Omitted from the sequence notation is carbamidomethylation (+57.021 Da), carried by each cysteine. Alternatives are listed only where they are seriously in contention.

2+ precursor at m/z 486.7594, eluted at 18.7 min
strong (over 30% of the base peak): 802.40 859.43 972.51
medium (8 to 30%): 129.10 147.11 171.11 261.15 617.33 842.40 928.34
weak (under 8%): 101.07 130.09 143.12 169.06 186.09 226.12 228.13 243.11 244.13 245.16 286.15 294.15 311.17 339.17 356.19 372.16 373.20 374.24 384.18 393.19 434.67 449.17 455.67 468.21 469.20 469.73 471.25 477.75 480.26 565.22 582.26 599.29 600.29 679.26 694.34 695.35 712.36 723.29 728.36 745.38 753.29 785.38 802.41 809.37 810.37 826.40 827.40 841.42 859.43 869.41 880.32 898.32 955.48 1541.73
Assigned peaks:
m/z 101.07: Q immonium
m/z 129.10: y1-H2O
m/z 130.09: y1-NH3
m/z 143.12: a2
m/z 147.11: y1
m/z 171.11: b2
m/z 228.13: b3
m/z 244.13: y2-NH3
m/z 261.15: y2
m/z 356.19: b4
m/z 373.20: y6 2+
m/z 374.24: y3
m/z 393.19: y7-NH3 2+
m/z 468.21: b5-NH3
m/z 471.25: y4-NH3
m/z 477.75: parent-H2O 2+
m/z 582.26: b6-NH3
m/z 617.33: y5
m/z 694.34: b7-H2O
m/z 712.36: b7
m/z 728.36: y6-NH3
m/z 745.38: y6
m/z 785.38: y7-NH3
m/z 802.40: y7
m/z 809.37: b8-NH3
m/z 826.40: b8
m/z 841.42: y8-H2O
m/z 842.40: y8-NH3
m/z 859.43: y8
m/z 972.51: parent
Matches:
  LGGQENLNK - 99%
Mods: none
Molecular formula: C40H69N13O15
Precursor mass error: +0.7 ppm
Explained intensity: 78%
Bonds covered: 7 of 8
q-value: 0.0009
Protein's organism: Ornithodoros moubata
Residues whose order the peaks leave open: E5-N6

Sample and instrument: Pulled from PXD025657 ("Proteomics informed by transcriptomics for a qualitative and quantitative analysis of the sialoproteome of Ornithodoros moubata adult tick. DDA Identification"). The material is from Ornithodoros moubata. The sample: material: saliva; time: adult. Digestion of the proteins employed trypsin. The spectra were recorded on TripleTOF 6600.